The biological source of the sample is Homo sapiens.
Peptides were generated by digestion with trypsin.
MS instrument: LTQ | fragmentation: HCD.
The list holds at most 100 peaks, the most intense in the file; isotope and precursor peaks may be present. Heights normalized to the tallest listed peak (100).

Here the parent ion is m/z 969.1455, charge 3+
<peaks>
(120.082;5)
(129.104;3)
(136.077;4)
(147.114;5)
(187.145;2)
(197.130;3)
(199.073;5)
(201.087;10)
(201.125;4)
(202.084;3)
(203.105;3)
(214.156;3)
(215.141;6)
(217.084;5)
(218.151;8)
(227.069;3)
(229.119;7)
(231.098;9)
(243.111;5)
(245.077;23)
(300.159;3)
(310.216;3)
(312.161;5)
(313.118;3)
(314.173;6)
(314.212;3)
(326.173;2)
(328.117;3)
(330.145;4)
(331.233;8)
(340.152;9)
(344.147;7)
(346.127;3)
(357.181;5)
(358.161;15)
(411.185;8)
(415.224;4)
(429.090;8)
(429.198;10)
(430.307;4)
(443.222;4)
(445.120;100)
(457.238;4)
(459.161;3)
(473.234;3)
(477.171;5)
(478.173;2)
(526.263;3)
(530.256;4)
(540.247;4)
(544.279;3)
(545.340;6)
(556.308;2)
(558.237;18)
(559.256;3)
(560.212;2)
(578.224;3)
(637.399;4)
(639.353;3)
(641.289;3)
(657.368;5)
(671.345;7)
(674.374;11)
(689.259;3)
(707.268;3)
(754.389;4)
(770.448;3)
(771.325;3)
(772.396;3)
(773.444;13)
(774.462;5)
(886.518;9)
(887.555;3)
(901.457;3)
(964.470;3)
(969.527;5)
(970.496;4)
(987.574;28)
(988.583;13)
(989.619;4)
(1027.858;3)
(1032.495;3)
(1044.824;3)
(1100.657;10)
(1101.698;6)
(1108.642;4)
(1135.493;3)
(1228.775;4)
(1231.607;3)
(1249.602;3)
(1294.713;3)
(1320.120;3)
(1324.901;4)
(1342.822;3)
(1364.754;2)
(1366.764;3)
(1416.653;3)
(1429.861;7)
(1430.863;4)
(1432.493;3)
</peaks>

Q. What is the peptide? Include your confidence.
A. EDIAEITEMDTEVSNQITLVEDVLAK
Confidence in the match: secure

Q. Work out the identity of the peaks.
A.
- y1, 147.114
- y2, 218.151
- y3, 331.233
- y4, 430.307
- y5, 545.340
- y6, 674.374
- y7, 773.444
- y8, 886.518
- y9, 987.574
- y10, 1100.657
- b2, 245.077
- b3, 358.161
- b4, 429.198
- b5, 558.237
- y1-H2O, 129.104
- y2-NH3, 201.125
- y3-NH3, 314.212
- b2-H2O, 227.069
- b3-H2O, 340.152
- b4-H2O, 411.185
- a2, 217.084
- internal DIA, 300.159
- internal IAE, 314.173
- internal DTE-H2O, 328.117
- internal VED, 344.147
- internal DTE, 346.127
- internal NQIT, 457.238
- y9 isotope, 988.583

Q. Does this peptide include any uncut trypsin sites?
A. None.

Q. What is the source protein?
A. Supervillin (SVIL, O95425), residues 2126 to 2151.

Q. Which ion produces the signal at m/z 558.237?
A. Ion b5 is the peak at m/z 558.237: the first 5 residues (EDIAE), charge 1+.

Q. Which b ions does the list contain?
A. b2, b3, b4 and b5.